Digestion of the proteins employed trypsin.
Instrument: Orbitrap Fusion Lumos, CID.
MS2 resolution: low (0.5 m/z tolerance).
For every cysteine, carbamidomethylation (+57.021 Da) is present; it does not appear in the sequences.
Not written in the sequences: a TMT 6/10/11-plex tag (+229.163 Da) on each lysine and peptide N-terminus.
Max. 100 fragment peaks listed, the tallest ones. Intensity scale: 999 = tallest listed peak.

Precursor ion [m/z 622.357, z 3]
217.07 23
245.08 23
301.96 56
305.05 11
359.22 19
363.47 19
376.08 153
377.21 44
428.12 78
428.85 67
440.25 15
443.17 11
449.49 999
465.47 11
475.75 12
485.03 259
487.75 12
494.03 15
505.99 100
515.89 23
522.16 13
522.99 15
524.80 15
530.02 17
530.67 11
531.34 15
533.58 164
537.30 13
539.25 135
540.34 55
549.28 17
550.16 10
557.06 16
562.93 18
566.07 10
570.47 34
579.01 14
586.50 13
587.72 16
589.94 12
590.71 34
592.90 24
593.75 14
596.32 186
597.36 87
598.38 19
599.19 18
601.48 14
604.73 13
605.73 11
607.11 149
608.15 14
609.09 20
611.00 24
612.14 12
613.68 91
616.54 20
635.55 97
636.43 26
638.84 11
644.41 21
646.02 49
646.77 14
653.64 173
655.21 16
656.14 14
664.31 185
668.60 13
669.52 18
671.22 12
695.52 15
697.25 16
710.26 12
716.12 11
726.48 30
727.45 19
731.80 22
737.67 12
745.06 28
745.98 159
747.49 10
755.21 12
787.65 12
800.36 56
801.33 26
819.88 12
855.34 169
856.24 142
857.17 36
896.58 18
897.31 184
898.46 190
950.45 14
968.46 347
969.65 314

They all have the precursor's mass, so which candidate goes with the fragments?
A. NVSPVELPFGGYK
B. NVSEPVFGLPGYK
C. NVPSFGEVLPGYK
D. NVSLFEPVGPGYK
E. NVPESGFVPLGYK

A (NVSPVELPFGGYK).

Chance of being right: 99%
Ion assignments: {"376.08": "y1+", "377.21": "y1+ isotope", "428.12": "b6++", "449.49": "y6++", "485.03": "b7++", "505.99": "y7++", "533.58": "b8++", "539.25": "y2+", "540.34": "y2+ isotope", "570.47": "y8++", "596.32": "y3+", "597.36": "y3+ isotope", "607.11": "b9++", "635.55": "b10++", "664.31": "b11++", "726.48": "b5+", "800.36": "y5+", "801.33": "y5+ isotope", "855.34": "b6+", "897.31": "y6+", "968.46": "b7+"}